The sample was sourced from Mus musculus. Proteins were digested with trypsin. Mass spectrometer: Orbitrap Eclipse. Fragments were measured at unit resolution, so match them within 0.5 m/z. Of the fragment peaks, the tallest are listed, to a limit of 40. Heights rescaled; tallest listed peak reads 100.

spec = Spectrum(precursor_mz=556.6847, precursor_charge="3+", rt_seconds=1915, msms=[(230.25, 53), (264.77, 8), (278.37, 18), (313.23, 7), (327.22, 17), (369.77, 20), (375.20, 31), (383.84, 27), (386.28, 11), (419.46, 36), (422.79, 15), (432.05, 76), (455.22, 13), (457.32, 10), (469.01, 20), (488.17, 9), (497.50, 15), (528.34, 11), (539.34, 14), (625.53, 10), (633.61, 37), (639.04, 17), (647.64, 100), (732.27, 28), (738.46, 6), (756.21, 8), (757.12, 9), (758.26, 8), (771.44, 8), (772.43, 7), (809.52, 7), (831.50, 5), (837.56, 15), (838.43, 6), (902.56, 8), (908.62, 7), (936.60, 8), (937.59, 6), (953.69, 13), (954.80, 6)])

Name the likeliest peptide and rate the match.
- (tmt)-RGLPLAVK(tmt)PVC(cam) (99%)

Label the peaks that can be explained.
327.22  b4(2+)
375.20  y3
383.84  b5(2+)
386.28  b1
419.46  b6(2+)
432.05  b8(3+)
469.01  b7(2+)
497.50  b10(3+)
528.34  a3
539.34  b3-17
647.64  b8(2+)
831.50  y5
837.56  b6
838.43  b6+i
902.56  y6
936.60  b7

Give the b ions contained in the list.
b1, b4, b5, b6, b7, b8 and b10.

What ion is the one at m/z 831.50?
mz=831.50; ion=y5; description=the last 5 residues (VKPVC), charge 1+

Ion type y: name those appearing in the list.
y3, y5 and y6.